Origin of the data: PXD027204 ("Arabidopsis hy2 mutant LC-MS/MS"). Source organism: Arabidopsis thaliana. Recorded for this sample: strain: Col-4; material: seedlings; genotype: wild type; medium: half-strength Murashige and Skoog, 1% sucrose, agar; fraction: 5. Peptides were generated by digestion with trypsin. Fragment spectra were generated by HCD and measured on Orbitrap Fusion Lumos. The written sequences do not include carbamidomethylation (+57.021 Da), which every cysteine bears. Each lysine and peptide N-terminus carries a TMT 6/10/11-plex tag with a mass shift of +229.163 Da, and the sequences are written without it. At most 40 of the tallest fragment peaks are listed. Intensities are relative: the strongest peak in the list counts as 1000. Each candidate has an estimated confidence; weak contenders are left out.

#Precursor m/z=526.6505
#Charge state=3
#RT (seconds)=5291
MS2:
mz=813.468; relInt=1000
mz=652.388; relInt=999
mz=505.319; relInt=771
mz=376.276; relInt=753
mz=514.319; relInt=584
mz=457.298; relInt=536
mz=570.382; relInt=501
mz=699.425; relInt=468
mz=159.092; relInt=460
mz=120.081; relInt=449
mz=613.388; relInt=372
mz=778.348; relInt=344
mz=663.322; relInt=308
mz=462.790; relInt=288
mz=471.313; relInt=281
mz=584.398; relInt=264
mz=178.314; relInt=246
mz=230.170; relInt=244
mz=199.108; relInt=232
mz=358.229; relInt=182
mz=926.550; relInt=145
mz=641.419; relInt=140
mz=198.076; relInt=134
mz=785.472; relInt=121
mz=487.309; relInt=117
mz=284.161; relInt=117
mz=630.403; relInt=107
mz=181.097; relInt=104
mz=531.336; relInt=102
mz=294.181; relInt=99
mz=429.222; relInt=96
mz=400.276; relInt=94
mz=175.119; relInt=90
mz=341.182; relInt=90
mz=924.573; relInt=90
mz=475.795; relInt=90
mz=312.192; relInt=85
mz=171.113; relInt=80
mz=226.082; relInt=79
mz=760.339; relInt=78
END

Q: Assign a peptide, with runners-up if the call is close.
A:
- QVIENIFEK [0.99]

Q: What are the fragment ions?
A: 120.081 [imm(F)] | 230.170 [intact tag] | 358.229 [b(1)] | 376.276 [y(1)] | 457.298 [b(2)] | 487.309 [y(2)-H2O] | 505.319 [y(2)] | 570.382 [b(3)] | 652.388 [y(3)] | 699.425 [b(4)] | 785.472 [a(5)] | 813.468 [b(5)] | 926.550 [b(6)]

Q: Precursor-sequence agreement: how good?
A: Calculation gives m/z 526.6483, hence an error of +4.2 ppm.

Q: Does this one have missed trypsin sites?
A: No, none.

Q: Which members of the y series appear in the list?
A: y1, y2 and y3.

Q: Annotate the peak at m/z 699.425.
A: The identity of the m/z 699.425 peak is b(4): the first 4 residues (QVIE), charge 1+.